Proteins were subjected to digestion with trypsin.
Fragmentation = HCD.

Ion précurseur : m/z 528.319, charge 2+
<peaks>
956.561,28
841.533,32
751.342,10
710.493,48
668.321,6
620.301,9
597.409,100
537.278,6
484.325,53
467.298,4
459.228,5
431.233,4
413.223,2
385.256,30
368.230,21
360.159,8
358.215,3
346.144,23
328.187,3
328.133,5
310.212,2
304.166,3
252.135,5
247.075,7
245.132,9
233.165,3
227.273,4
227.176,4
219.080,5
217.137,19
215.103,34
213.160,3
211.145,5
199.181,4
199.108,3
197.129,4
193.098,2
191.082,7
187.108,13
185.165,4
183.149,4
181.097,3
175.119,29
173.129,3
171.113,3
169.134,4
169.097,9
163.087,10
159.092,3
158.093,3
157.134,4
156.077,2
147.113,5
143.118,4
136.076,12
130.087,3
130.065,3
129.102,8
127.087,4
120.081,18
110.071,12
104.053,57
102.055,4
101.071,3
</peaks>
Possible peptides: {"VDMLIVPLR": "firm, 99%"}
Modified residues: none
Chemical formula: C48H86N12O12S
Theoretical neutral mass: 1054.6209 Da
Share of listed intensity explained: 77%
Bonds covered: 7 of 8
Termini: one end was not made by the enzyme
Peak annotations:
104.053 imm(M)
158.093 y1-17
169.134 VP-28 internal
175.119 y1
183.149 PL-28 internal
185.165 IV-28 internal
187.108 a2
197.129 VP internal
199.181 LI-28 internal
211.145 PL internal
213.160 IV internal
215.103 b2
217.137 ML-28 internal
219.080 DM-28 internal
227.176 LI internal
245.132 ML internal
247.075 DM internal
310.212 IVP internal
328.133 b3-18
346.144 b3
358.215 MLI internal
360.159 DML internal
368.230 y3-17
385.256 y3
431.233 a4
459.228 b4
467.298 y4-17
484.325 y4
597.409 y5
710.493 y6
841.533 y7
956.561 y8